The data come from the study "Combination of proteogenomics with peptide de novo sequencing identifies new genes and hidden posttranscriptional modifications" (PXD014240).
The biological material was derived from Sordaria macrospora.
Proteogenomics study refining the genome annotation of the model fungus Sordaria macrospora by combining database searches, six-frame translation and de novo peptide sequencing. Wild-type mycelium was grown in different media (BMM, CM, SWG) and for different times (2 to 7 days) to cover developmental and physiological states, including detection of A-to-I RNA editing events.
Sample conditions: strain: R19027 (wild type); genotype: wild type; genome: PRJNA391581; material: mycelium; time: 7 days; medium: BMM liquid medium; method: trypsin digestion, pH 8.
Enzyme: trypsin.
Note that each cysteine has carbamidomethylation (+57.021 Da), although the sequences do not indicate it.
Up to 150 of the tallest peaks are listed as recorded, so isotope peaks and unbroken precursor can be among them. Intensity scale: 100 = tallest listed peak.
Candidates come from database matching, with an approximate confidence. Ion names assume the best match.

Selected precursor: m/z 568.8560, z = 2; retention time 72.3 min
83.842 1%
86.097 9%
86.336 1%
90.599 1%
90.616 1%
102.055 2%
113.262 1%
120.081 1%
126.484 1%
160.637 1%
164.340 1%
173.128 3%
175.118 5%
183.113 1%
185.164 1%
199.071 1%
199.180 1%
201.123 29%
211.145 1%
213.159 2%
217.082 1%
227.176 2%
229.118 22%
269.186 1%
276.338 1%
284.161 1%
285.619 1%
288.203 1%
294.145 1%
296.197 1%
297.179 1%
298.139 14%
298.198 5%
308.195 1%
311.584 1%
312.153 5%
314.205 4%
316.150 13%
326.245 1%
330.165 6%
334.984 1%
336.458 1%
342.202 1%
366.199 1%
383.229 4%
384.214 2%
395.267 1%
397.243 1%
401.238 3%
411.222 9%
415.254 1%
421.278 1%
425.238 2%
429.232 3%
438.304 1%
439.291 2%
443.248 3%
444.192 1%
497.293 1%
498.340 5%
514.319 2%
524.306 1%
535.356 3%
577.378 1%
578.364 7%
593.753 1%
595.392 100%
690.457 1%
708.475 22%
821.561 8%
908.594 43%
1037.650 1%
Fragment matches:
| m/z | ion |
|---|---|
| 86.097 | L/I immonium |
| 102.055 | E immonium |
| 175.118 | y1 |
| 199.071 | internal ES-H2O |
| 199.180 | internal LL-CO |
| 201.123 | a2 |
| 211.145 | internal LP |
| 217.082 | internal ES |
| 227.176 | internal LL |
| 229.118 | b2 |
| 288.203 | y2 |
| 296.197 | internal SLL-H2O |
| 298.139 | b3-H2O |
| 298.198 | y5 2+ |
| 308.195 | internal LPP |
| 312.153 | internal ESL-H2O |
| 314.205 | internal SLL |
| 316.150 | b3 |
| 330.165 | internal ESL |
| 401.238 | a4 |
| 411.222 | b4-H2O |
| 421.278 | internal LLPP |
| 429.232 | b4 |
| 443.248 | internal ESLL |
| 498.340 | y4 |
| 524.306 | b5-H2O |
| 578.364 | y5-NH3 |
| 595.392 | y5 |
| 708.475 | y6 |
| 821.561 | y7 |
| 908.594 | y8 |
| 1037.650 | y9 |
Possible peptides:
- VESLLPPILR: very high, 99%
Formula: C53H93N13O14
Precursor mass error: +0.8 ppm
Bond coverage: 8 of 9
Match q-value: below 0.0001
Protein: Xaa-Pro aminopeptidase (SMACR_07000, A0A8S8ZN88)
Protein's organism: Sordaria macrospora
Precursor neutral mass: 1135.697 Da
Stretches of unproven order: P7-I8